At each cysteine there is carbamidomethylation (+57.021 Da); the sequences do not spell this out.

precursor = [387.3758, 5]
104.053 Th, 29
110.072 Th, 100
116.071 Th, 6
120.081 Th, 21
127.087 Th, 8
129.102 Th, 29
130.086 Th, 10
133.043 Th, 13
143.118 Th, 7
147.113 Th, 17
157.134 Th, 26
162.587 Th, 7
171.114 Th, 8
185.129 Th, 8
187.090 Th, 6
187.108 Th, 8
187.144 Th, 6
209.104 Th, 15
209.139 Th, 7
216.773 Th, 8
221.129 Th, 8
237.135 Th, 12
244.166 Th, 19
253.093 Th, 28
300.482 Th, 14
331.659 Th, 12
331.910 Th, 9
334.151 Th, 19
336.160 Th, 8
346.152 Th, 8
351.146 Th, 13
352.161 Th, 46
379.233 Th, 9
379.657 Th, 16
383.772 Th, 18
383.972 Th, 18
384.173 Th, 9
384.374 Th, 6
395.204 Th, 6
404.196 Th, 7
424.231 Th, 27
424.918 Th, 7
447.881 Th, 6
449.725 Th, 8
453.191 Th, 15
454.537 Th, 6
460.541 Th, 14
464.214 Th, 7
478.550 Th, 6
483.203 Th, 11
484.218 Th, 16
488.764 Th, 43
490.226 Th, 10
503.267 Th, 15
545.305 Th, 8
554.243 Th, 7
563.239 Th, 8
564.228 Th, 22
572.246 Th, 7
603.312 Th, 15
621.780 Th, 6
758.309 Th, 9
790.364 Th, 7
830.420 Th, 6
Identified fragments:
y_1 147.113
y_2 244.166
y_3 404.196
y_4 564.228
y_5^2+ 351.146
y_6 758.309
y_6^2+ 379.657
y_7^2+ 453.191
y_9^2+ 572.246
y_10^2+ 621.780
y_11^3+ 460.541
y_12^3+ 484.218
b_2 253.093
b_3 352.161
b_4 483.203
b_5 554.243
b_6^2+ 346.152
b_7 790.364
b_8^2+ 464.214
y_1-H2O 129.102
y_1-NH3 130.086
y_9-H2O^2+ 563.239
b_3-H2O 334.151
parent-H2O^5+ 383.772
parent-NH3^5+ 383.972
int. AH 209.104
int. HV-CO 209.139
int. HV 237.135
Imm-M 104.053
Imm-H 110.072
Imm-F 120.081
Imm-C(cam) 133.043
parent-NH3^5+ M+1 384.173
parent-NH3^5+ M+2 384.374
Call: HDVMAHVHTFGHCCPK
Confidence: near certain, 99%
Runners-up: nothing close
Molecular formula: C82H121N27O22S3
Calculated mass: 1931.8342 Da
Matched intensity: 65%
Bonds covered: 14 of 15
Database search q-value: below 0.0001
Organism: Mus musculus
Neutral mass: 1931.843 Da
Stretches of unproven order: H1-D2

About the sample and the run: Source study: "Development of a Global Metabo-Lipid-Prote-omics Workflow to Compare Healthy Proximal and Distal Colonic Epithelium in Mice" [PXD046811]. Origin (species): Mus musculus. Experimental condition: genotype: wild type; health: healthy. Digest: trypsin. For these measurements the instrument was Q Exactive HF-X and fragmentation was done by HCD.